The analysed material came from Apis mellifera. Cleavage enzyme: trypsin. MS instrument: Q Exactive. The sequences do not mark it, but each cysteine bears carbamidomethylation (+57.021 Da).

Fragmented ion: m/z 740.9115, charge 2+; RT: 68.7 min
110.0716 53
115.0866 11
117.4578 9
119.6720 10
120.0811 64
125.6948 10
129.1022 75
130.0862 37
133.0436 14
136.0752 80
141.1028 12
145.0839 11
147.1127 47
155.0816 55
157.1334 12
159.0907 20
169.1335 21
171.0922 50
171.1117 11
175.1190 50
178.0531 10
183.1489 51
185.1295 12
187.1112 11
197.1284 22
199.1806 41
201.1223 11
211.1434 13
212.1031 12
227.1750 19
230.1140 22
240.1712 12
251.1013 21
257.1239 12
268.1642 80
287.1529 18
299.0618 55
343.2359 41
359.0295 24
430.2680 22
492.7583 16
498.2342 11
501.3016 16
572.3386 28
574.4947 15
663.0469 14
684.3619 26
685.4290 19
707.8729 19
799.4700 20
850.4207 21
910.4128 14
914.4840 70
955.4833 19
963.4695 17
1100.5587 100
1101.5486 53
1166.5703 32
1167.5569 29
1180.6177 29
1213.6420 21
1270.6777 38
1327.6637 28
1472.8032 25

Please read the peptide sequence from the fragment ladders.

From precursor m/z 740.9115 and charge 2+, the neutral mass comes to 1479.808 Da.

y series, C-terminal residue first, counted from water plus a proton (19.018):
y1 147.1127: +128.0949 = K
y3 343.2359: +196.1232 = maybe P + V; order not shown
y4 430.2680: +87.0321 = S
y5 501.3016: +71.0336 = A
y6 572.3386: +71.0370 = A
y7 685.4290: +113.0904 = L/I
y8 799.4700: +114.0410 = N
y9 914.4840: +115.0140 = D
y10 1100.5587: +186.0747 = W
y11 1213.6420: +113.0833 = L/I
y12 1270.6777: +57.0357 = G
Remainder from the last y ion to MH+: 210.14 = maybe L/I + P; order not shown

The b-ion series, read from the N-terminus, with a start of 1.007 (one proton):
b2 211.1434: +210.1361 = maybe L/I + P; order not shown
b3 268.1642: +57.0208 = G

Reading, N- to C-terminus: [210.1361 Da]GLWDNLAAS[196.1232 Da]K (unresolved stretches are given as masses). Leu and Ile weigh the same, so both are written L.

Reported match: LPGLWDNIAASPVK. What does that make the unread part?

- LP: calculated 210.137, observed 210.1361
- PV: calculated 196.121, observed 196.1232
Total: 1479.809 Da calculated, 1479.808 Da from the precursor.

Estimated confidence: near certain
Ions assigned:
- y1-H2O+, 129.1022
- y1-NH3+, 130.0862
- y1+, 147.1127
- imm W, 159.0907
- a2+, 183.1489
- b2+, 211.1434
- int. AAS-H2O, 212.1031
- int. AAS, 230.1140
- a3+, 240.1712
- b3+, 268.1642
- y3+, 343.2359
- y4+, 430.2680
- y5+, 501.3016
- y6+, 572.3386
- y13++, 684.3619
- y7+, 685.4290
- y8+, 799.4700
- y9+, 914.4840
- y10+, 1100.5587
- y11+, 1213.6420
- y12+, 1270.6777